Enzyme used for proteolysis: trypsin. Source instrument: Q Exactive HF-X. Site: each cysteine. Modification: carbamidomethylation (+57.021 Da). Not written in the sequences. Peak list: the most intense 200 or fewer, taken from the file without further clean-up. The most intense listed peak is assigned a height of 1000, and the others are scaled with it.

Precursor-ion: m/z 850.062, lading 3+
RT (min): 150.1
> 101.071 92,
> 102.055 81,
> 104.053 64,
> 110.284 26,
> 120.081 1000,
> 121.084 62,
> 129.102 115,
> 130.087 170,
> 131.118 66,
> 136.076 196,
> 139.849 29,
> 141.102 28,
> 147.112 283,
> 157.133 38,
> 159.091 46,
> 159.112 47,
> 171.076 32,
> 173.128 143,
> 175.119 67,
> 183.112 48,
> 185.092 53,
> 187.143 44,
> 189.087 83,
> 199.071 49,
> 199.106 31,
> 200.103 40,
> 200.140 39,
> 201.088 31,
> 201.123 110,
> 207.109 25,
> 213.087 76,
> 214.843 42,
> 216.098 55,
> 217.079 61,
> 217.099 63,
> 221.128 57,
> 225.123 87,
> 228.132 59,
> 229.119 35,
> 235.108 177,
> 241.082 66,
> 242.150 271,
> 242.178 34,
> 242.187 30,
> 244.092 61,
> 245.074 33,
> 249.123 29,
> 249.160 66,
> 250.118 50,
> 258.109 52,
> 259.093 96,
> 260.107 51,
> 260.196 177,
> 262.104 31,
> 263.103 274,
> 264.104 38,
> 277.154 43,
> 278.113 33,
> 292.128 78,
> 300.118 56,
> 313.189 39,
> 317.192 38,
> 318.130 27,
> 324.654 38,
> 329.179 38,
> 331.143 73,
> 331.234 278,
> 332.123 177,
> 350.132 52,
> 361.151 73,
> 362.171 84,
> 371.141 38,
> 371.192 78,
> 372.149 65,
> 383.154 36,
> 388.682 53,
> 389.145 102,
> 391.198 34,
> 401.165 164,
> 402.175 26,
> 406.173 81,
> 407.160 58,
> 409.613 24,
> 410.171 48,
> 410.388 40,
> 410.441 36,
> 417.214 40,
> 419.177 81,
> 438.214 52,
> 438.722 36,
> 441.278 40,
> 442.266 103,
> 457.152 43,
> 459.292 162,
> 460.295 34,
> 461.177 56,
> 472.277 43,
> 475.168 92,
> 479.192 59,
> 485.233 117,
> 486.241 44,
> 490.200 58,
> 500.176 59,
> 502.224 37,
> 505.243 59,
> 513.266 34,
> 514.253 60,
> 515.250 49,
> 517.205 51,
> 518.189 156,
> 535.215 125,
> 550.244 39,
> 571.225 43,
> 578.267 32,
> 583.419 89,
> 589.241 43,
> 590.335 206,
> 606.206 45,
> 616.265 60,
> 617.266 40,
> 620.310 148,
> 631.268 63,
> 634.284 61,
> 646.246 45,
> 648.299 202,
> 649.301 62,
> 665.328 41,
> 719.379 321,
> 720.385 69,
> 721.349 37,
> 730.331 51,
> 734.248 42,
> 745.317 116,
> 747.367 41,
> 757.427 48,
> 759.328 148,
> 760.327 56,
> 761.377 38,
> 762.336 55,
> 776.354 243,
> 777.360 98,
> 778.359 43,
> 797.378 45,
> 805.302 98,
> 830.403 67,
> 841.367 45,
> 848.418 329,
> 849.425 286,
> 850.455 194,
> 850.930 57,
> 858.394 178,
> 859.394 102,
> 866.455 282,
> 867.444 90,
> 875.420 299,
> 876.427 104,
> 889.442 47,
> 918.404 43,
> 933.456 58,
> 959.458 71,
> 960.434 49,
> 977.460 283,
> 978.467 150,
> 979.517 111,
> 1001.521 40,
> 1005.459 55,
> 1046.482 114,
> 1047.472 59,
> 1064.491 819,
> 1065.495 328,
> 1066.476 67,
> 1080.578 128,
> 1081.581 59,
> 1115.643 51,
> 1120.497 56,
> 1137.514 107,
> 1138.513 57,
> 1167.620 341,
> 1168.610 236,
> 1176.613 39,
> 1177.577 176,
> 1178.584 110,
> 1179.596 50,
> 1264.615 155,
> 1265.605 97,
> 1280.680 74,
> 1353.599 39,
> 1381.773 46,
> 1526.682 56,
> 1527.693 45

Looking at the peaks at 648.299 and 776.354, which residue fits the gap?
Difference 128.055, in line with glutamine (Q) (residue mass 128.059).

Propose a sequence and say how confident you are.
IQENYQVFDFSLSEEEMQALK
Confidence: high, 90%

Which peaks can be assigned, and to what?
imm Q (101.07), imm E (102.06), imm M (104.05), imm F (120.08), imm F 13C (121.08), y(1)-H2O (129.10), y(1)-NH3 (130.09), imm Y (136.08), y(1) (147.11), internal-SL-CO (173.13), internal-SL-H2O (183.11), internal-QA (200.10), internal-QV-CO (200.14), internal-SL (201.12), internal-EN-CO (216.10), internal-FS-H2O (217.10), b(2)-NH3 (225.12), internal-QV (228.13), internal-FS (235.11), internal-EE-H2O (241.08), b(2) (242.15), y(2)-H2O (242.19), internal-EN (244.09), internal-NY-CO (250.12), internal-QE (258.11), internal-EE (259.09), internal-MQ (260.11), y(2) (260.20), internal-FD (263.10), internal-FD 13C (264.10), internal-NY (278.11), internal-YQ (292.13), internal-QAL (313.19), internal-MQA (331.14), y(3) (331.23), internal-DFS-H2O (332.12), internal-DFS (350.13), internal-VFD (362.17), b(3) (371.19), internal-QEN (372.15), internal-YQV (391.20), internal-NYQ (406.17), internal-FDF (410.17), y(4)-H2O (441.28), y(4)-NH3 (442.27), y(4) (459.29), y(4) 13C (460.30), internal-SEEE (475.17), b(4) (485.23), internal-NYQV (505.24), internal-EEMQ (518.19), internal-QENY (535.22), y(5) (590.34), b(5)-NH3 (631.27), b(5) (648.30), b(5) 13C (649.30), y(6) (719.38), y(6) 13C (720.39), b(6)-NH3 (759.33), b(6)-NH3 13C (760.33), b(6) (776.35), b(6) 13C (777.36), b(6) 13C2 (778.36), y(7)-H2O (830.40), y(7) (848.42), y(7) 13C (849.43), b(7)-NH3 (858.39), b(7)-NH3 13C (859.39), b(7) (875.42), b(7) 13C (876.43), y(8)-H2O (959.46), y(8)-NH3 (960.43), y(8) (977.46), y(8) 13C (978.47), b(8)-NH3 (1005.46), y(9)-H2O (1046.48), y(9)-NH3 (1047.47), y(9) (1064.49), y(9) 13C (1065.50), b(9)-NH3 (1120.50), b(9) (1137.51), b(9) 13C (1138.51), y(10) (1177.58), y(10) 13C (1178.58), y(10) 13C2 (1179.60), y(11) (1264.62), b(11)-H2O (1353.60)

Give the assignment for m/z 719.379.
Identity of m/z 719.379: y(6) - the last 6 residues (EMQALK), charge 1+.

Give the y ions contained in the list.
y1, y2, y3, y4, y5, y6, y7, y8, y9, y10 and y11.

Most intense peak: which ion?
The peak at m/z 120.081 is assigned to imm F, which represents the immonium ion of phenylalanine.